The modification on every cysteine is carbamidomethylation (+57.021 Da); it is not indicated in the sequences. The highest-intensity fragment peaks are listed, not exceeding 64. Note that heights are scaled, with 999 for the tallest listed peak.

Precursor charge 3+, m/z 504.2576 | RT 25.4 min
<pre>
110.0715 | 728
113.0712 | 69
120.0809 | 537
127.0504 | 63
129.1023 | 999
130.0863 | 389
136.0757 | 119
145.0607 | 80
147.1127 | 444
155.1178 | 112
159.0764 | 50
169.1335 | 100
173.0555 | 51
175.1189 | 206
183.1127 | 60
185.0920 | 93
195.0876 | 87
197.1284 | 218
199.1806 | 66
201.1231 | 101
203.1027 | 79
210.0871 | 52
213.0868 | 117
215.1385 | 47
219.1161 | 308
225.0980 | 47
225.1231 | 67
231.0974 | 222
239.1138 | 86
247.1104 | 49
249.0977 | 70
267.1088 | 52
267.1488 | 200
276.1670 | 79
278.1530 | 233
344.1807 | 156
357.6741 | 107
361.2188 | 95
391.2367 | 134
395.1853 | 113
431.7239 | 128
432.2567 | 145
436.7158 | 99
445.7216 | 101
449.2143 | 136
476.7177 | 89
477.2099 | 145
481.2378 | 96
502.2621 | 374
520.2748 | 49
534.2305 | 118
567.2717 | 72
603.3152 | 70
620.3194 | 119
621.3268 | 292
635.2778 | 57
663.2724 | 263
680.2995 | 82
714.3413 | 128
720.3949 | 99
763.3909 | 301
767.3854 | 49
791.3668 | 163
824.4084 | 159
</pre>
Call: (-17.03)-QLDHGEKVTELMK, firm
Cleavages seen: 10 of 12
Protein match: ATP synthase subunit alpha (atpA, B6EHT9)
Position in protein: 420-432
Species: Aliivibrio salmonicida
Observed mass: 1509.751 Da
Order not fixed by the main ion series: Q1-L2, D3-H4
Fragment annotation:
  129.10 y1-H2O
  110.07 H immonium
  147.11 y1
  130.09 y1-NH3
  621.33 y5
  663.27 b6
  278.15 y2
  197.13 a2
  791.37 b7
  344.18 internal TEL
  477.21 b4
  449.21 a4
  391.24 y3
  534.23 b5
  445.72 b8^2+
  436.72 b8-H2O^2+
  720.39 y6
  603.32 y5-H2O
  225.12 b2
  635.28 a6
  520.27 y4

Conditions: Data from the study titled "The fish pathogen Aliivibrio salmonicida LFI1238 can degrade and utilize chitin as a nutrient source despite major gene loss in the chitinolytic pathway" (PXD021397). The sample under study is from Aliivibrio salmonicida LFI1238. enzyme=trypsin. Setup: Q Exactive, HCD.